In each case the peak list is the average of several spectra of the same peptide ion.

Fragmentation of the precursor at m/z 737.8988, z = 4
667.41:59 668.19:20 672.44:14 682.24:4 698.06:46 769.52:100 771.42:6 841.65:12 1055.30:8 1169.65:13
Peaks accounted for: 667.41 [b10++] | 672.44 [y6] | 698.06 [y19+++] | 769.52 [y7] | 1055.30 [b17++] | 1169.65 [y11]
Assignment: (tmt)-HPHISGVNFDLPHVISEAPPFPGVR (prob. 90%)
Chemical formula: C134[13C]4H207N36[15N]O35; Backbone bonds with an ion: 6 of 24; Protein match: Caffeic acid 3-O-methyltransferase (COMT, Q06509); Protein positions: 223-247; Taxon: Zea mays

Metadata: This sample is of Zea mays origin. Fragmentation was done with CID. Expect fragment mass errors of up to 0.5 m/z.